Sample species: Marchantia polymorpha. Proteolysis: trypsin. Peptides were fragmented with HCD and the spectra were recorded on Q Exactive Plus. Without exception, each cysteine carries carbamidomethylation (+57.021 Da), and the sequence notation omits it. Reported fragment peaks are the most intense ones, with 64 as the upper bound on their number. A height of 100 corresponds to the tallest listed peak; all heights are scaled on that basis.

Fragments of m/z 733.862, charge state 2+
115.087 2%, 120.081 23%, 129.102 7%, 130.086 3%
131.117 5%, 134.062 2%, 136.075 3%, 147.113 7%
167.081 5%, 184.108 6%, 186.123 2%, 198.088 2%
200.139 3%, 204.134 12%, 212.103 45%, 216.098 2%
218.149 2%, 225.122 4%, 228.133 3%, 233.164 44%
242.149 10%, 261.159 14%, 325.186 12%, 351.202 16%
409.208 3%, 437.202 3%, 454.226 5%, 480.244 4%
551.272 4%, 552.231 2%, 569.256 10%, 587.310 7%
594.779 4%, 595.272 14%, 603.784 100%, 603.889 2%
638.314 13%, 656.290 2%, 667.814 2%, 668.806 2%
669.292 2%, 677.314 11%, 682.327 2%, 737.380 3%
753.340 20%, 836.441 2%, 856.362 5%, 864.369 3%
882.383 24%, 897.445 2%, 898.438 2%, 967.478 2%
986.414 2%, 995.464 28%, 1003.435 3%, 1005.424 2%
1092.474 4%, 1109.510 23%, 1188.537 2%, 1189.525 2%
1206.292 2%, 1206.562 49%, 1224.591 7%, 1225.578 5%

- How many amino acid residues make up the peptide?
  Residue count: 13.

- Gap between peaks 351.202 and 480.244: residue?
  The interval measures 129.042 and matches glutamate (E), residue mass 129.043.

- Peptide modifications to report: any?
  No.

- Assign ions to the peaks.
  {"603.784": "y11++", "1206.562": "y11", "212.103": "int PN", "233.164": "a2", "995.464": "y9", "882.383": "y8", "120.081": "imm(F)", "1109.510": "y10", "753.340": "y7", "351.202": "y3", "261.159": "b2", "595.272": "y11-NH3++", "638.314": "y6", "204.134": "y2", "325.186": "int PNL", "677.314": "y12++", "569.256": "int PNLED", "147.113": "y1", "129.102": "y1-H2O", "184.108": "int PN-CO", "454.226": "int PNLE", "480.244": "y4", "594.779": "y11-H2O++", "1092.474": "y10-NH3", "228.133": "int NL", "200.139": "int NL-CO", "130.086": "y1-NH3", "864.369": "y8-H2O", "668.806": "y12-NH3++", "186.123": "y2-H2O", "656.290": "int PNLEDS", "1189.525": "y11-NH3"}

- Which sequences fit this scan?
    IFPNLEDSAEFGK	0.99

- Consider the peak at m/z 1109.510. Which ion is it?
  For m/z 1109.510, the assignment is y10: the last 10 residues (NLEDSAEFGK), charge 1+.

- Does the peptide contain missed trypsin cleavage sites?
  No site was missed.

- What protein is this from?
  Divinyl chlorophyllide a 8-vinyl-reductase, chloroplastic (Mp_5g20690, A0AAF6BKH3), residues 360 to 372; the same sequence is also encoded elsewhere (other genes: 1).